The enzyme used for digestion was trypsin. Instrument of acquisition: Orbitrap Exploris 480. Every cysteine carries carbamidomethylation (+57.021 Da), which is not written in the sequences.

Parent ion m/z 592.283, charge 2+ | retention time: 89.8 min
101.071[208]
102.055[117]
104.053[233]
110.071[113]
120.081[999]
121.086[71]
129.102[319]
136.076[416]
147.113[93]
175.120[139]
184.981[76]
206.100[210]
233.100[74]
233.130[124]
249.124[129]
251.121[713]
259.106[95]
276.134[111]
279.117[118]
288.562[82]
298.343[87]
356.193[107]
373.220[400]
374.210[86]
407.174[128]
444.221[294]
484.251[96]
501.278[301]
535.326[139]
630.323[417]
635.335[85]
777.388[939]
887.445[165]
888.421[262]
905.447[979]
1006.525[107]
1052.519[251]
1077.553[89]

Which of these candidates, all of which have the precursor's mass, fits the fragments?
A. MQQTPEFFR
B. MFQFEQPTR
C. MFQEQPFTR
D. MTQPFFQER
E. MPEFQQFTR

Which one? B, MFQFEQPTR.

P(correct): 0.99
Peak assignments:
101.071,immonium Q
102.055,immonium E
104.053,immonium M
120.081,immonium F
121.086,immonium F M+1
175.120,y1+
251.121,a2+
276.134,int. FQ
279.117,b2+
356.193,y3-NH3+
373.220,y3+
407.174,b3+
444.221,y7-H2O++
484.251,y4-NH3+
501.278,y4+
630.323,y5+
777.388,y6+
887.445,y7-H2O+
888.421,y7-NH3+
905.447,y7+
1052.519,y8+